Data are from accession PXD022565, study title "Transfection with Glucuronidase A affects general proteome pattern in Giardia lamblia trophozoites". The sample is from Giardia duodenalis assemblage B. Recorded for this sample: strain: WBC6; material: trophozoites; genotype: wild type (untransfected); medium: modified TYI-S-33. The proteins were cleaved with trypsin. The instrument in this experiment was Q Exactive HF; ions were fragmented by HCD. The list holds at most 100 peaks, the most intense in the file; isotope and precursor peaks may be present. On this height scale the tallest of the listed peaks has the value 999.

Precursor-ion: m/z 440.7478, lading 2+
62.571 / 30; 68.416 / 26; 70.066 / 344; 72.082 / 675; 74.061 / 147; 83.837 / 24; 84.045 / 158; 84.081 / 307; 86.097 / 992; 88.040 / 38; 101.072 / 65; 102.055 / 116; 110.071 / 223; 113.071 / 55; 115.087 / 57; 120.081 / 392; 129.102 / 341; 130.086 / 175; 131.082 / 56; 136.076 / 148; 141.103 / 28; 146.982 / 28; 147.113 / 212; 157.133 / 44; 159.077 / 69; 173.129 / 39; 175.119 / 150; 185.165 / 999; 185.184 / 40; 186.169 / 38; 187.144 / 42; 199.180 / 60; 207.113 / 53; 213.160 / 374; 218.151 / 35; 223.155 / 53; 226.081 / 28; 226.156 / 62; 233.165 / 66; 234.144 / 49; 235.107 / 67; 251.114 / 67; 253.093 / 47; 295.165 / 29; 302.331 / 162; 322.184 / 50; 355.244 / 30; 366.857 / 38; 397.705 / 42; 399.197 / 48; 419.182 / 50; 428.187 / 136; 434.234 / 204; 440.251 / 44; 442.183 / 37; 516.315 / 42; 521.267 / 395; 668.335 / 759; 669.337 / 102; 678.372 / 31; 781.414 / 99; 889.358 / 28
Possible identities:
- VLFSGTTR [0.99]
PTMs: none; Chemical formula: C39H65N11O12; Error: -0.4 ppm; Explained intensity: 60%; Bonds covered: 5 of 7; Order taken from the database: G5-T7
Fragment annotation: a2 at 185.17, imm L/I at 86.10, y6 at 668.34, imm V at 72.08, y5 at 521.27, imm F at 120.08, b2 at 213.16, y4 at 434.23, y1 at 175.12, imm T at 74.06, y6 isotope at 669.34, y7 at 781.41, int(GT) at 159.08, int(FS) at 235.11, int(GT-CO) at 131.08, int(FS-CO) at 207.11, a2 isotope at 186.17